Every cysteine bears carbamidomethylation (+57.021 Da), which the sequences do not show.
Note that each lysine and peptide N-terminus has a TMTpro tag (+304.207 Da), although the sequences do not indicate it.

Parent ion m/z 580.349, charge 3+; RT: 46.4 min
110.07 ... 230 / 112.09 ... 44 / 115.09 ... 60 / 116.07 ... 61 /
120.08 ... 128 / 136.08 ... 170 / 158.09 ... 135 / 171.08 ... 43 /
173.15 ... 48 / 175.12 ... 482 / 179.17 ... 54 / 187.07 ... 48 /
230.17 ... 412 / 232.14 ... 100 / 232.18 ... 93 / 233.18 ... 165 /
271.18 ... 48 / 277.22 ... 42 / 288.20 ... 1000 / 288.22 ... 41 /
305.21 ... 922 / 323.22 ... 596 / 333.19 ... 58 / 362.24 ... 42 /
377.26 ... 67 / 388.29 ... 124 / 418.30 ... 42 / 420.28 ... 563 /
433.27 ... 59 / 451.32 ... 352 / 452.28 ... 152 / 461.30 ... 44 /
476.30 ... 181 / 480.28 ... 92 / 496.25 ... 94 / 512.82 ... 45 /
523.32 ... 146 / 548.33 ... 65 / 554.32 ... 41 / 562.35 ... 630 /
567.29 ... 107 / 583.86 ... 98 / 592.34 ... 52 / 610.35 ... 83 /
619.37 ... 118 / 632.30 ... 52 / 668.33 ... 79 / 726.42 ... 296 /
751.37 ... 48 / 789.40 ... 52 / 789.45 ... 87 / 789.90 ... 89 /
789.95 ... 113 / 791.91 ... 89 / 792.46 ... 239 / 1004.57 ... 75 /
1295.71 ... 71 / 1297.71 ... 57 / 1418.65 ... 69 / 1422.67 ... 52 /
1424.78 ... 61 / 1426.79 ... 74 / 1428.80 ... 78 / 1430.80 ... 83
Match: SKEAAAAVDIR (high)
Calculated monoisotopic mass: 1738.0234 Da | Intensity explained: 33% | Bond coverage: 6 of 10 | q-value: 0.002 | Protein's organism: Homo sapiens | Order not fixed by the main ion series: S1-A4, V8-D9
Assignments:
imm R-17 112.09
y(1)-17 158.09
y(1) 175.12
y(2)-17 271.18
y(2) 288.20
cleaved tag 305.21
b(4)(2+) 512.82
b(5)(2+) 548.33
b(6)(2+) 583.86
b(7)(2+) 619.37
b(9)(2+) 726.42

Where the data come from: In terms of species, the sample is from Homo sapiens. Protease for the digest: trypsin. The mass spectrometer used was Orbitrap Exploris 480, with HCD as the fragmentation method.